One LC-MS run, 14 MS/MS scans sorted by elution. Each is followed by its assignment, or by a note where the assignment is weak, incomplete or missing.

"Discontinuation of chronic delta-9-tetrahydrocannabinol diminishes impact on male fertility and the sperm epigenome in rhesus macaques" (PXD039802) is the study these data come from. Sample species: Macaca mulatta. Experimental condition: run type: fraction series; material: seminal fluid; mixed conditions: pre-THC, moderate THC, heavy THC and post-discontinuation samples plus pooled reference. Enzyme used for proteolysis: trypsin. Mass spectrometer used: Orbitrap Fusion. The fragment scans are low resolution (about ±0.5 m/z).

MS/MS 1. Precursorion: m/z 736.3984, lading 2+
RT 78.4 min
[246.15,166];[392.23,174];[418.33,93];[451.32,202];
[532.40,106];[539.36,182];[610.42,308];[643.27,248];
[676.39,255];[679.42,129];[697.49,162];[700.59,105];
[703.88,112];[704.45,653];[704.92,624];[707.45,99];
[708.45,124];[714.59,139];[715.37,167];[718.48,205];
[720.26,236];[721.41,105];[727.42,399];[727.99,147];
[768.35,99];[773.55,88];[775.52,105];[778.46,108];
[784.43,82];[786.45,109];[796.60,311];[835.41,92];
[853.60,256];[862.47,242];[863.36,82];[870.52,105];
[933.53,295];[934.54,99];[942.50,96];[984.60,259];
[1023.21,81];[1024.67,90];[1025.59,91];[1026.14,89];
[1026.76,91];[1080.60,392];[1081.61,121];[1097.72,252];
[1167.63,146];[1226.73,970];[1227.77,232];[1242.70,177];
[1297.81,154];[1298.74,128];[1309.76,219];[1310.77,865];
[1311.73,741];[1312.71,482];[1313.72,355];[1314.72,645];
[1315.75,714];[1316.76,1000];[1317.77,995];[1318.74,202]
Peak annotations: y2 +AR at 246.15; y6 at 676.39; y7 +V at 775.52; y8 +S at 862.47; y9 +A at 933.53; y10 +F at 1080.60; b1 +(+304.21)-S at 392.23; b2 +F at 539.36; b3 +A at 610.42; b4 +S at 697.49; b5 +V at 796.60; b6 +G at 853.60; b7 +M at 984.60; b8 +L at 1097.72; b9 +E at 1226.73; b10 +A at 1297.81; b4-H2O at 679.42; b5-H2O at 778.46; precursor-H2O 2+ at 727.42; y8 13C at 863.36; y9 13C at 934.54; y10 13C at 1081.61; b9 13C at 1227.77; b10 13C at 1298.74
Hits:
1) (+304.21)-SFASVGMLEAR [99%]
Elemental formula: C58[13C]7H107N15[15N]2O19S
Error: -0.2 ppm
Matched intensity: 34%
Measured neutral mass: 1470.782 Da
Cleavage: one end was not made by the enzyme

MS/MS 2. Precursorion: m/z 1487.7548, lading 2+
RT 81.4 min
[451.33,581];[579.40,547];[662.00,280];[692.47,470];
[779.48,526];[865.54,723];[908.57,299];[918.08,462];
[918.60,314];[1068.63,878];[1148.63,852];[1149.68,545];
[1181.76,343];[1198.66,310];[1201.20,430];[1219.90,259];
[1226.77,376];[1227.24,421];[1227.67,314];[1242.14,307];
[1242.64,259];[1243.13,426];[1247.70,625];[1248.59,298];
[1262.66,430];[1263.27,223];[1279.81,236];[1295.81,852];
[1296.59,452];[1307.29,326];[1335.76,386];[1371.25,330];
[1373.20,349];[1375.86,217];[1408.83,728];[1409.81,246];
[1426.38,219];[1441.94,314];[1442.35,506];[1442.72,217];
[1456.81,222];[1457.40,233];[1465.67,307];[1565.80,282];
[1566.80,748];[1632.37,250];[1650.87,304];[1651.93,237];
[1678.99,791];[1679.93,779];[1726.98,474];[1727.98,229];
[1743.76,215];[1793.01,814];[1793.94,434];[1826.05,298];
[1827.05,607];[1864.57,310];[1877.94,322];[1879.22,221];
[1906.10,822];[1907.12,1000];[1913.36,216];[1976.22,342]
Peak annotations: y1 +K(+304.21) at 451.33; y2 +Q at 579.40; y3 +L at 692.47; y4 +S at 779.48; y5 +E at 908.57; y6 +C(+57.02) at 1068.63; y7 +L at 1181.76; y8 +N at 1295.81; y9 +L at 1408.83; y11 +SA at 1566.80; y12 +C(+57.02) at 1726.98; y13 +V at 1826.05; y19 2+ at 1242.14; b5 at 865.54; b8 +PGE at 1148.63; b9 +V at 1247.70; b12 +C(+57.02)SA at 1565.80; b13 +L at 1678.99; b14 +N at 1793.01; b15 +L at 1906.10; b8 13C at 1149.68; b9 13C at 1248.59; y9 13C at 1409.81; b13 13C at 1679.93; y12 13C at 1727.98; b14 13C at 1793.94; b15 13C at 1907.12
Hits:
1) (+304.21)-GEMSRPGEVC(+57.02)SALNLC(+57.02)ESLQK(+304.21) isolated at M+1 [95%]
Elemental formula: C111[13C]14H211N31[15N]4O41S3
Matched intensity: 57%
Measured neutral mass: 2973.495 Da (M+1 peak)

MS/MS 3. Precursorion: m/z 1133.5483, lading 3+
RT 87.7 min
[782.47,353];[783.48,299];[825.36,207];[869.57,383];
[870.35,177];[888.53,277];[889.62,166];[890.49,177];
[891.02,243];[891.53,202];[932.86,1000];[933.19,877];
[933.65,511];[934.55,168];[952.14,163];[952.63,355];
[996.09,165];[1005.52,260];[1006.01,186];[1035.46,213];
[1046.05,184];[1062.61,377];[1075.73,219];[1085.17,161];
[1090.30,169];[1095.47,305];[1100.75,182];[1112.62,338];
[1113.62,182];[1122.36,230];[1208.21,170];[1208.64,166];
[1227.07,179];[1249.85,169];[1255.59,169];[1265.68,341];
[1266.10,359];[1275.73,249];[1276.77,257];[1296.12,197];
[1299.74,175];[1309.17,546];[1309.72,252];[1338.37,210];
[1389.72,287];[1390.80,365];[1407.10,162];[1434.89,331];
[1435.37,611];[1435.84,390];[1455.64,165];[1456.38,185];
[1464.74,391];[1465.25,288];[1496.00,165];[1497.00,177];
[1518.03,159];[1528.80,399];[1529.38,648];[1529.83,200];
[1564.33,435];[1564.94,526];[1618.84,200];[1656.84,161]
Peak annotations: y7 at 782.47; y8 +S at 869.57; y10 +QD at 1112.62; y11 +Y at 1275.73; y12 +N at 1389.72; y14 +TQ at 1618.84; b5 at 888.53; b12 2+ at 825.36; b13 2+ +M at 891.02; b15 2+ +TQ at 1005.52; b16 2+ +N at 1062.61; b18 2+ +YQ at 1208.21; b19 2+ +D at 1265.68; b20 2+ +S at 1309.17; b23 2+ +PTL at 1464.74; b24 2+ +Q at 1528.80; b25 2+ +A at 1564.33; b5 13C at 889.62; y10 13C at 1113.62
Hits:
1) (+304.21)-FHLGEPEASTQ(+0.98)FMTQNYQDSPTLQAPR [80%]
2) another sequence or form [20%]
Measured neutral mass: 3397.623 Da

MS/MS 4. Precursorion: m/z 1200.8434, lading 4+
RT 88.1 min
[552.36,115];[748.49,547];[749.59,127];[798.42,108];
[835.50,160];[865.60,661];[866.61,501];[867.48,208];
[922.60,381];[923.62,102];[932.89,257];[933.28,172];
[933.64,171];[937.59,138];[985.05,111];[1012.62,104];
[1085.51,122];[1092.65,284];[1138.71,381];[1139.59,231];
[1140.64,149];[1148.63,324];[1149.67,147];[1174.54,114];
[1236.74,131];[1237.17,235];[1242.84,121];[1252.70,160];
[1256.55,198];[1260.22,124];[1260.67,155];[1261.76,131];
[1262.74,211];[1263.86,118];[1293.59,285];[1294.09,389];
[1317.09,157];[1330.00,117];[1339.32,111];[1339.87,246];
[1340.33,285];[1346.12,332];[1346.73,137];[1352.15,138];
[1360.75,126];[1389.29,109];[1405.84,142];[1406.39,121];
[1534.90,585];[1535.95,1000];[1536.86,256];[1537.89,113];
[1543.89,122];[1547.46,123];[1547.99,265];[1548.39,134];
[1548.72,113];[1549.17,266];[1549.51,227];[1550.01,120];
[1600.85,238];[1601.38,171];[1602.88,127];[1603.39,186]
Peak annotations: y2 +TK(+304.21) at 552.36; y4 +PV at 748.49; y5 +S at 835.50; y6 +S at 922.60; y8 +GL at 1092.65; y28 3+ at 1138.71; y35 3+ at 1389.29; b4 at 798.42; b7 +SLS at 1085.51; b12 at 1600.85; b30 3+ at 1236.74; b32 3+ +GL at 1293.59; y10-H2O at 1339.87; b9-NH3 at 1256.55; y4 13C at 749.59; y6 13C at 923.62
Hits:
1) (+304.21)-DNTYSLSSTLTLSSTDYQSHNVYAC(+57.02)EVTHQGLSSPVTK(+304.21) isolated at M+1 [40%]
2) (+304.21)-DNTYSLSSTLTLSSTDYQSHN(+0.98)VYAC(+57.02)EVTHQGLSSPVTK(+304.21) [35%]
3) (+304.21)-DNTYSLSSTLTLSSTDYQ(+0.98)SHNVYAC(+57.02)EVTHQGLSSPVTK(+304.21) [10%]
4) another sequence or form [15%]
Measured neutral mass: 4799.344 Da (M+1 peak)

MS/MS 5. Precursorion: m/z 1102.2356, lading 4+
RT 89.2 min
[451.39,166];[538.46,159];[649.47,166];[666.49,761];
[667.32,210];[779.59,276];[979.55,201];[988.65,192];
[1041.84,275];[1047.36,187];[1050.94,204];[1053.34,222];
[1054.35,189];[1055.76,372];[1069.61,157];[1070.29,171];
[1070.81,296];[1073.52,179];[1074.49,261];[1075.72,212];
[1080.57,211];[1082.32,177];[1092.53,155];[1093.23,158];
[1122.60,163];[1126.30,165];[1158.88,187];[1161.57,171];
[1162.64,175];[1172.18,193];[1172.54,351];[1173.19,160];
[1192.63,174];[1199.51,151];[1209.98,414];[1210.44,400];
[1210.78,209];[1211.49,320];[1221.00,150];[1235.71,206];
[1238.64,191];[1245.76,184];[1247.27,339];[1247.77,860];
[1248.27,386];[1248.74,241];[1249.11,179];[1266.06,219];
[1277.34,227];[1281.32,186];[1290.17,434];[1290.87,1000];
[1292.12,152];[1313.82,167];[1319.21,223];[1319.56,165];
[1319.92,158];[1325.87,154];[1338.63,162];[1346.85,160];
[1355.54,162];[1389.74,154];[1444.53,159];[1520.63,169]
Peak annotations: y1 +K(+304.21) at 451.39; y2 +S at 538.46; y3 +Q at 666.49; y4 +I at 779.59; y18 2+ at 1266.06; b6 at 1073.52; b9 +PNA at 1355.54; b26 3+ at 1172.54; b27 3+ +L at 1209.98; b28 3+ +I at 1247.77; b29 3+ +Q at 1290.17; b30 3+ +S at 1319.56; y3-NH3 at 649.47; b9-NH3 at 1338.63
Hits:
1) (+304.21)-YGC(+57.02)C(+57.02)PMPNAIC(+57.02)C(+57.02)SDHLHC(+57.02)C(+57.02)PQ(+0.98)DTVC(+57.02)DLIQSK(+304.21) [30%]
2) (+304.21)-YGC(+57.02)C(+57.02)PMPNAIC(+57.02)C(+57.02)SDHLHC(+57.02)C(+57.02)PQDTVC(+57.02)DLIQSK(+304.21) isolated at M+1 [15%]
3) another sequence or form [55%]
Measured neutral mass: 4404.913 Da

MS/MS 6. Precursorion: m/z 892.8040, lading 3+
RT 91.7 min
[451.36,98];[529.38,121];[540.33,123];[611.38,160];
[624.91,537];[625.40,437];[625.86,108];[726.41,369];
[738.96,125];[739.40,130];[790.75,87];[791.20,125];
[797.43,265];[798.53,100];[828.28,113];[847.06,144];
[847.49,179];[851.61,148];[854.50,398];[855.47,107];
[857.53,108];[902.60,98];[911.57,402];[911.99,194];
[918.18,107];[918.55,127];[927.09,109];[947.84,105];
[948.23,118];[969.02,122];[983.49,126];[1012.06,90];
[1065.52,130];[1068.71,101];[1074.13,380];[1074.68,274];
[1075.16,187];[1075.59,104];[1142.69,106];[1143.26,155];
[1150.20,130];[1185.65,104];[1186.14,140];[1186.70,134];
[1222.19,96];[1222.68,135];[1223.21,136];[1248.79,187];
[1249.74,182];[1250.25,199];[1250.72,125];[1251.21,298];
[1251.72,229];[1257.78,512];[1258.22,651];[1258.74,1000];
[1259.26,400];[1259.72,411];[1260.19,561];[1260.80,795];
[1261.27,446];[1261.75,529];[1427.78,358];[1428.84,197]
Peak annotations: y4 at 540.33; y7 +K(+304.21)YL at 1248.79; y7 2+ at 624.91; y9 2+ +ID at 738.96; y11 2+ +SE at 847.06; y12 2+ +E at 911.57; y13 2+ +D at 969.02; y15 2+ +PL at 1074.13; y16 2+ +H at 1142.69; b2 +(+304.21)-SH at 529.38; b5 +PLD at 854.50; b6 +E at 983.49; b10 at 1427.78; b12 2+ +K(+304.21)Y at 1012.06; b13 2+ +L at 1068.71; b14 2+ +Y at 1150.20; b15 2+ +A at 1185.65; b16 2+ +M at 1251.21; b5 13C at 855.47; y7 13C at 1249.74; b10 13C at 1428.84
Hits:
1) (+304.21)-SHPLDESEIDK(+304.21)YLYAMR isolated at M+1 [99%]
Elemental formula: C107[13C]14H189N25[15N]4O36S
Matched intensity: 29%
Measured neutral mass: 2675.390 Da (M+1 peak)

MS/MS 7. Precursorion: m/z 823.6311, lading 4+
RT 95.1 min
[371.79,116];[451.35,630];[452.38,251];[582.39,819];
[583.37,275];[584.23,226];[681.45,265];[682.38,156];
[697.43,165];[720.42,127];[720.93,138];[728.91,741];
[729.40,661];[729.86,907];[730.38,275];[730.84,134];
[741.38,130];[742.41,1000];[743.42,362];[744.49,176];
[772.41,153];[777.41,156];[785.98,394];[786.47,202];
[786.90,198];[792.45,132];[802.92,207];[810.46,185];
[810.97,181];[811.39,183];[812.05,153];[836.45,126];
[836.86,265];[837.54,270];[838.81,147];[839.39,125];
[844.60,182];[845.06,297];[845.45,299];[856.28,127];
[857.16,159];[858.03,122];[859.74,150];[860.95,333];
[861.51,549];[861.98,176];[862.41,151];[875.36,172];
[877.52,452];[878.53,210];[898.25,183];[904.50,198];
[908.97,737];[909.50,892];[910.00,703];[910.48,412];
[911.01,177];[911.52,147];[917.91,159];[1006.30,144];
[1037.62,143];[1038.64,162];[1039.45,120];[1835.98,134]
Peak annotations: y1 +K(+304.21) at 451.35; y2 +M at 582.39; y3 +C(+57.02) at 742.41; y3 2+ at 371.79; y9 2+ at 728.91; y10 2+ +Y at 810.46; y11 2+ +T at 860.95; y12 2+ +I at 917.91; b6 at 1038.64; b10 2+ at 729.86; b11 2+ +I at 786.47; b12 2+ +T at 836.86; b13 +Y at 1835.98; b11-H2O 2+ at 777.41; b13-H2O 2+ at 909.50; y1 13C at 452.38; y2 13C at 583.37; y3 13C at 743.42; b6 13C at 1039.45
Hits:
1) (+304.21)-DFN(+0.98)PVC(+57.02)GTDM(+15.99)ITYPNEC(+57.02)TLC(+57.02)MK(+304.21) [45%]
2) (+304.21)-DFNPVC(+57.02)GTDM(+15.99)ITYPNEC(+57.02)TLC(+57.02)MK(+304.21) isolated at M+1 [20%]
3) (+304.21)-DFNPVC(+57.02)GTDM(+15.99)ITYPN(+0.98)EC(+57.02)TLC(+57.02)MK(+304.21) [10%]
4) another sequence or form [25%]
Measured neutral mass: 3290.495 Da

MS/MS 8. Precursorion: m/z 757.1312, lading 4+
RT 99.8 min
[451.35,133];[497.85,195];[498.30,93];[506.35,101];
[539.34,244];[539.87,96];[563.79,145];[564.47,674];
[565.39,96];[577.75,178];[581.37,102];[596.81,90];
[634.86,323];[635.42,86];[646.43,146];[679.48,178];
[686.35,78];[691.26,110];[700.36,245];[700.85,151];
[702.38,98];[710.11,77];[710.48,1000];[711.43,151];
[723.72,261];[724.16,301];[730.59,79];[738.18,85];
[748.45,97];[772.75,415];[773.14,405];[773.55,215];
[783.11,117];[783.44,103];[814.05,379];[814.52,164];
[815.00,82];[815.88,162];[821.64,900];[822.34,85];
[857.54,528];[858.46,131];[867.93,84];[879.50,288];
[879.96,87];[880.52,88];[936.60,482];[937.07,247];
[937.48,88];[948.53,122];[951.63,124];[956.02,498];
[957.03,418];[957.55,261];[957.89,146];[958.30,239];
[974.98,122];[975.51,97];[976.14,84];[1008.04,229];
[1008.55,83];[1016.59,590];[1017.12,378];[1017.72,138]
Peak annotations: y1 +K(+304.21) at 451.35; y2 +L at 564.47; y3 +D at 679.48; y11 2+ at 814.05; y12 2+ +M at 879.50; y13 2+ +N at 936.60; y14 2+ +C(+57.02) at 1016.59; y15 3+ +H at 724.16; y16 3+ +F at 773.14; b2 +(+304.21)-YI at 581.37; b3 +E at 710.48; b4 +F at 857.54; b5 2+ +H at 497.85; b7 2+ +C(+57.02)N at 634.86; b11 2+ at 867.93; b13 2+ +VD at 974.98; b17 3+ at 821.64; y2 13C at 565.39; b3 13C at 711.43; b4 13C at 858.46
Hits:
1) (+304.21)-YIEFHC(+57.02)NMDGYVDRIEDLK(+304.21) [99%]
Elemental formula: C122[13C]14H207N29[15N]4O40S2
Error: -0.5 ppm
Matched intensity: 50%
Measured neutral mass: 3024.496 Da
Cleavage: one end was not made by the enzyme

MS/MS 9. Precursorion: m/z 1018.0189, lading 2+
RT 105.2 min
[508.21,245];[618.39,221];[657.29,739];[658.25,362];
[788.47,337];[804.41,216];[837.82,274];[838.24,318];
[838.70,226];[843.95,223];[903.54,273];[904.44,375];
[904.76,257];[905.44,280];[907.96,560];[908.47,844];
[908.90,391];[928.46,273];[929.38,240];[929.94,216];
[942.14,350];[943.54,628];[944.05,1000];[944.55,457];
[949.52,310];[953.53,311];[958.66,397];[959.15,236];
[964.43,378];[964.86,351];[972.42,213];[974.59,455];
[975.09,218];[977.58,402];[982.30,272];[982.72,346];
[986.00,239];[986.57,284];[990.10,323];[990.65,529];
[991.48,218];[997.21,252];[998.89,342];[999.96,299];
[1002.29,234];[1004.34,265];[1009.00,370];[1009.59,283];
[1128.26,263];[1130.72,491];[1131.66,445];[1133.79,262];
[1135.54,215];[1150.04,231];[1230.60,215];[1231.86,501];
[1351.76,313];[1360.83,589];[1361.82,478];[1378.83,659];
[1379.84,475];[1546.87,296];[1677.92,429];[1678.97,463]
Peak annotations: y6 at 657.29; y7 +F at 804.41; y8 +T at 905.44; b3 +(+304.21)-ALE at 618.39; b5 +GL at 788.47; b7 +GE at 974.59; b9 +GV at 1130.72; b10 +T at 1231.86; b11 +F at 1378.83; b13 +PA at 1546.87; b14 +M at 1677.92; b16 2+ +HA at 943.54; y9-H2O at 986.57; y13 or b11-H2O at 1360.83; precursor-H2O 2+ at 1009.00; y6 13C at 658.25; b9 13C at 1131.66; b11 13C at 1379.84; b14 13C at 1678.97
Hits:
1) (+304.21)-ALEGLGEGVTFPAMHAM [99%]
Elemental formula: C84[13C]7H144N20[15N]2O26S2
Error: -0.3 ppm
Matched intensity: 36%
Species: Macaca mulatta
Measured neutral mass: 2034.023 Da
Cleavage: one end was not made by the enzyme

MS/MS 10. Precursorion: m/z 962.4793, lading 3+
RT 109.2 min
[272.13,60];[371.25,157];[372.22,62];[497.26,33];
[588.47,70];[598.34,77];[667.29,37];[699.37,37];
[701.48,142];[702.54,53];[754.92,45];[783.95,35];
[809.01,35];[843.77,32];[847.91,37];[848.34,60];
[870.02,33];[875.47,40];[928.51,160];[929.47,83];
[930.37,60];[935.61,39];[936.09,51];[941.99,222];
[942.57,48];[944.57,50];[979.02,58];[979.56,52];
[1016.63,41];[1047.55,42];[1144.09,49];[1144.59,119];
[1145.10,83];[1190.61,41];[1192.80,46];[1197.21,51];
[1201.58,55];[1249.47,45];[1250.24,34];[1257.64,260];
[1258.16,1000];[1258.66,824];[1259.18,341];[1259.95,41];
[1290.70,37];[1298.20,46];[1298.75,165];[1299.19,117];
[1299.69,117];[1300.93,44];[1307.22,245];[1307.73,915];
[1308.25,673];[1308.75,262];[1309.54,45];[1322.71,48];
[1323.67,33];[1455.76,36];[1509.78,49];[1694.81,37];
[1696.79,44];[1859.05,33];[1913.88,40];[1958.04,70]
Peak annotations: y2 +PR at 272.13; y3 +V at 371.25; y5 +NL at 598.34; y6 +T at 699.37; y8 +DN at 928.51; y10 +YV at 1190.61; y15 2+ at 935.61; b3 +(+304.21)-ALV at 588.47; b4 +I at 701.48; b7 +GGE at 944.57; b10 +AC(+57.02)M(+15.99) at 1322.71; b11 2+ +W at 754.92; b13 +GE at 1694.81; b13 2+ at 847.91; b15 2+ +YV at 979.02; b18 2+ +DNT at 1144.09; b20 2+ +NL at 1257.64; b21 2+ +V at 1307.22; b21-H2O 2+ at 1298.20; b4 13C at 702.54; b10 13C at 1323.67
Hits:
1) (+304.21)-ALVIGGEAC(+57.02)M(+15.99)WGEYVDNTNLVPR isolated at M+1 [75%]
2) another sequence or form [25%]
Measured neutral mass: 2884.416 Da (M+1 peak)

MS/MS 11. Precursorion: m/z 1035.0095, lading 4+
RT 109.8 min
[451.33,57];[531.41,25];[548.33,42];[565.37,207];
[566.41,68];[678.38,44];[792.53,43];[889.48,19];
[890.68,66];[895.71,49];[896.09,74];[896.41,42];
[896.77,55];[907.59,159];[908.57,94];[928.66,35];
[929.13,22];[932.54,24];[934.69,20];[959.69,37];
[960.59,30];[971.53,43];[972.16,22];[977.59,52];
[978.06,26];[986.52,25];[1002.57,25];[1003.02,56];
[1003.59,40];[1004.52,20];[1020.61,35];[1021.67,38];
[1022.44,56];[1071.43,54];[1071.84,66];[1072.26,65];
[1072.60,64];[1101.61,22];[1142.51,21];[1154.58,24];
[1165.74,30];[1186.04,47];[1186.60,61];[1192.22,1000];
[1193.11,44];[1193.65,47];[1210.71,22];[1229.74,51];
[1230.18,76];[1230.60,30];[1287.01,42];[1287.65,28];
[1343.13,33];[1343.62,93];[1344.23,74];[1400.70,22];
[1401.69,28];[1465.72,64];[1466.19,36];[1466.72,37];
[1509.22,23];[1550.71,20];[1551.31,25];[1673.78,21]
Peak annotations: y1 +K(+304.21) at 451.33; y2 +N at 565.37; y3 +L at 678.38; y4 +N at 792.53; y5 +D at 907.59; y6 +I at 1020.61; b2 +(+304.21)-LI at 531.41; b6 at 959.69; b18 2+ at 1229.74; b20 2+ +NL at 1343.62; b21 2+ +D at 1400.70; y2-NH3 at 548.33; y6-H2O at 1002.57; y6-NH3 at 1003.59; y2 13C at 566.41; y5 13C at 908.57; y6-NH3 13C at 1004.52
Hits:
1) (+304.21)-LIPSPFPEVWHTM(+15.99)DDNEENLDESTIDNLNK(+304.21) [98%]
Elemental formula: C169[13C]14H280N40[15N]4O62S
Error: -2.2 ppm
Matched intensity: 27%
Species: Macaca mulatta
Measured neutral mass: 4136.009 Da
Cleavage: one end was not made by the enzyme

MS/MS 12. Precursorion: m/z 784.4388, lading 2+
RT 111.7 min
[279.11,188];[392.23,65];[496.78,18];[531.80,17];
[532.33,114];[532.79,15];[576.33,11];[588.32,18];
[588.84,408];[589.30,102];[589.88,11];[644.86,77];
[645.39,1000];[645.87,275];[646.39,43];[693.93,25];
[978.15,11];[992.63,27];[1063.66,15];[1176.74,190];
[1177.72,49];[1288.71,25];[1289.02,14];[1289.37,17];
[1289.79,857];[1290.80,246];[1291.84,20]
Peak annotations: y2 +PY at 279.11; y3 +I at 392.23; y5 +AI at 576.33; b7 at 992.63; b8 +A at 1063.66; b9 +I at 1176.74; b10 +I at 1289.79; b9 13C at 1177.72; b10 13C at 1290.80
Hits:
1) (+304.21)-AIMESGVAIIPY [90%]
Elemental formula: C66[13C]7H119N13[15N]2O20S
Error: -1.4 ppm
Matched intensity: 43%
Measured neutral mass: 1566.863 Da
Cleavage: one end was not made by the enzyme

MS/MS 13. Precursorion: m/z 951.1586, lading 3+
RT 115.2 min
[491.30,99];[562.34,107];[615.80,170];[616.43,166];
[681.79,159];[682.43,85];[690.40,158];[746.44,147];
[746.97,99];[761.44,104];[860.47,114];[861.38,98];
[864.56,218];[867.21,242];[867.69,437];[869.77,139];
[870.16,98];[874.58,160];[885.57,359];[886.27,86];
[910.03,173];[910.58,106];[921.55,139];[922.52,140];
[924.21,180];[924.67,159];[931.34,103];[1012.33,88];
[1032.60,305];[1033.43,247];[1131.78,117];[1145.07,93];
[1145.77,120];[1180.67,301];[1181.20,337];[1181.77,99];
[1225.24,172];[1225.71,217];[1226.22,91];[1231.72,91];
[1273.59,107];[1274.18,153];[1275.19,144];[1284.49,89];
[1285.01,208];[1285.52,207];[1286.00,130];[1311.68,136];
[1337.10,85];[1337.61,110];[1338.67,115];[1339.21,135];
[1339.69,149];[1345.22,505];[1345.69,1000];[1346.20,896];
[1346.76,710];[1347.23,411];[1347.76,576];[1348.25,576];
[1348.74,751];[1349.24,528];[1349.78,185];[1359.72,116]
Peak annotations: y8 at 1032.60; y11 2+ +SSR at 681.79; y12 2+ +E at 746.44; y14 2+ +VE at 860.47; y19 2+ at 1145.07; y20 2+ +A at 1180.67; b1 +(+304.21)-W at 491.30; b2 +A at 562.34; b3 +Q at 690.40; b4 +A at 761.44; b5 +L at 874.58; b7 +QE at 1131.78; b9 +VE at 1359.72; b13 2+ at 910.03; b18 2+ at 1225.24; b20 2+ +VQ at 1338.67; y8 13C at 1033.43
Hits:
1) (+304.21)-WAQALQEVEESSRPYLQEVQR isolated at M+1 [90%]
Elemental formula: C119[13C]7H197N33[15N]2O40
Matched intensity: 18%
Measured neutral mass: 2850.454 Da (M+1 peak)

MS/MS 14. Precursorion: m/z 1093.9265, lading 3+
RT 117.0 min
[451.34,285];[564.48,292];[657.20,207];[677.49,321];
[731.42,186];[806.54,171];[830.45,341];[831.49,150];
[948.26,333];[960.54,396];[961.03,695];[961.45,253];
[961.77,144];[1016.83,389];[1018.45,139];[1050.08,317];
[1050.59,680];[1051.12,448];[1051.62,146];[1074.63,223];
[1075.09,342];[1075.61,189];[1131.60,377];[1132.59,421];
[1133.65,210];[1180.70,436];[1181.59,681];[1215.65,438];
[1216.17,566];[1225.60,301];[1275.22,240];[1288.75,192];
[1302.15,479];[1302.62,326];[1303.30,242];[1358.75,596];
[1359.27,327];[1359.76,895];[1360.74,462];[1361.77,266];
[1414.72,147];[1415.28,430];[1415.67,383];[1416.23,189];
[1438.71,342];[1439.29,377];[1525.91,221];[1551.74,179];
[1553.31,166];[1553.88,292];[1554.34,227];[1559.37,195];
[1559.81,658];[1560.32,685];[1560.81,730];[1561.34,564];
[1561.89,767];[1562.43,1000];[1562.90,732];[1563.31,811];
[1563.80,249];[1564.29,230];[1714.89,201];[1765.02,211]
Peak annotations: none made
Hits: not identified
Measured neutral mass: 3278.758 Da